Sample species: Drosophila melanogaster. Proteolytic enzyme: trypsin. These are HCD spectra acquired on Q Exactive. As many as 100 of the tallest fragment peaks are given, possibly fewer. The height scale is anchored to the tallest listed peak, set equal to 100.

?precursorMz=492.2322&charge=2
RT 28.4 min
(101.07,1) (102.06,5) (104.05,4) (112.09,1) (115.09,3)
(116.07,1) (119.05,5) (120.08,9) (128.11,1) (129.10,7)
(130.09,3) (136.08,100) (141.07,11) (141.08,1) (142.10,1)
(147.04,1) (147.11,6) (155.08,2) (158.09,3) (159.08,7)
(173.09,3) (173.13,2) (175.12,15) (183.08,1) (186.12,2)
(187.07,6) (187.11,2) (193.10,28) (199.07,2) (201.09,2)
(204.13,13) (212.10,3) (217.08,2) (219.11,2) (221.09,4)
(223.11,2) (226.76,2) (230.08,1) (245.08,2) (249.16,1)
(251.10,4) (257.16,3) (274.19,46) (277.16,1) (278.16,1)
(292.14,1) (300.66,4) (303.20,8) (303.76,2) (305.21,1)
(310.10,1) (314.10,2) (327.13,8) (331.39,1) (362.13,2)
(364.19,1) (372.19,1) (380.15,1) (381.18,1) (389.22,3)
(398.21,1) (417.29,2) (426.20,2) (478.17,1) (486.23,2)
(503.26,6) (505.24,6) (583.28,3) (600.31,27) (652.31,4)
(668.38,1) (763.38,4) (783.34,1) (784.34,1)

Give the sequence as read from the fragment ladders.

The neutral mass calculated from the precursor m/z 492.2322 and charge 2+ is 982.450 Da.

y series, C-terminal residue first, counted from water plus a proton (19.018):
y1 175.12: +156.10 = R
y2 274.19: +99.07 = V
y3 389.22: +115.03 = D
y4 503.26: +114.04 = N
y5 600.31: +97.05 = P
y6 763.38: +163.07 = Y
From the last y ion up to MH+: 220.08 = a gap, perhaps G + Y

Combined: (220.08 Da)YPNDVR. These steps give only the mass of each gap.

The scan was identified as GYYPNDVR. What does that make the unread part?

- GY: calculated 220.085, observed 220.08
Calculated mass 982.451 Da; observed 982.450 Da.

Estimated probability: 99%
Assignments:
  175.12 y1
  274.19 y2
  389.22 y3
  503.26 y4
  600.31 y5
  300.66 y5++
  763.38 y6
  221.09 b2
  158.09 y1-NH3
  257.16 y2-NH3
  372.19 y3-NH3
  486.23 y4-NH3
  583.28 y5-NH3
  292.14 y5-NH3++
  193.10 a2
  212.10 int. PN
  230.08 int. ND
  327.13 int. PND
  426.20 int. PNDV
  112.09 imm R-NH3
  136.08 imm Y